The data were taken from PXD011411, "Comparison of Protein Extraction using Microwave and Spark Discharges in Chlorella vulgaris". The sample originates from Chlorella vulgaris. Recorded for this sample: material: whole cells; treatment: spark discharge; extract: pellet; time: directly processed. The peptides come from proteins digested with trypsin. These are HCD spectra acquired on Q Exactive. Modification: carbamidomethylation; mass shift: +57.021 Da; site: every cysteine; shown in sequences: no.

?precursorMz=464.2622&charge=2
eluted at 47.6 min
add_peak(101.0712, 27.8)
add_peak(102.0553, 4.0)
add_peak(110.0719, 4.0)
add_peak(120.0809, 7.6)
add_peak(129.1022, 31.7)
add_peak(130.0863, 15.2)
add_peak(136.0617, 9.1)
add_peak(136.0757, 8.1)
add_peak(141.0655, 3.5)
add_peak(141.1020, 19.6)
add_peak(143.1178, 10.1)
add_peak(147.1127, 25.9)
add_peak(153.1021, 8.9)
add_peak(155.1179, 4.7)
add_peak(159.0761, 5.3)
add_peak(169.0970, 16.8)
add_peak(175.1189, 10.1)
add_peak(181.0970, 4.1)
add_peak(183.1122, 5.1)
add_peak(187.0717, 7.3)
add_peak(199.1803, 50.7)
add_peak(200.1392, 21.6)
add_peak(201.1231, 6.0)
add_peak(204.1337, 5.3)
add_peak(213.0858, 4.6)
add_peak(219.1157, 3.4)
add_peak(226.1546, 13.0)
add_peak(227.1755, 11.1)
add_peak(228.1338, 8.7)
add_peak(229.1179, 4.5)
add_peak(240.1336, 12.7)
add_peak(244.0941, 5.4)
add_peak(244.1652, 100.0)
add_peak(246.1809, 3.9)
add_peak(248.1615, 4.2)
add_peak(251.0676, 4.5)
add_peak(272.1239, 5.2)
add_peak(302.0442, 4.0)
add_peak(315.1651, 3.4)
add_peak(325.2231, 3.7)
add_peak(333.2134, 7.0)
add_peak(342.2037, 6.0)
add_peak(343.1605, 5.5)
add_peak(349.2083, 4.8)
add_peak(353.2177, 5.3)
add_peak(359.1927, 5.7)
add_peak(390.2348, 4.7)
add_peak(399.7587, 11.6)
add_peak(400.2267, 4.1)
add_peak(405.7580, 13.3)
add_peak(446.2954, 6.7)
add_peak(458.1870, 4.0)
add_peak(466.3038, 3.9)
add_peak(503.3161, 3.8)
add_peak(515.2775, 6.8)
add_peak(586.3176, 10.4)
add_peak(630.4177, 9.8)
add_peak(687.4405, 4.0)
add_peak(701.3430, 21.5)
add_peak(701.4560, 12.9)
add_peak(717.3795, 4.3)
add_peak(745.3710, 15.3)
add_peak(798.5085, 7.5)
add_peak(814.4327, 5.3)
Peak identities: 129.10 [y1-H2O]; 130.09 [y1-NH3]; 147.11 [y1]; 199.18 [a2]; 226.15 [y2-H2O]; 227.18 [b2]; 228.13 [AGV internal]; 244.09 [DAG internal]; 244.17 [y2]; 272.12 [GVD internal]; 342.20 [b3]; 343.16 [DAGV internal]; 359.19 [y3]; 515.28 [y5]; 586.32 [y6]; 701.34 [y7]; 814.43 [y8]
Possible sequences:
#1 LLDAGVDPK | 99%
Elemental formula: C41H70N10O14
Precursor error: +2.7 ppm
Matched intensity: 48%
Bonds covered: 7 of 8
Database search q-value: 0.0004
Protein: Photosystem I P700 chlorophyll a apoprotein A1 (psaA, P56341)
Location: 227-235
Species: Chlorella vulgaris
Neutral mass: 926.510 Da
Order taken from the database: G5-V6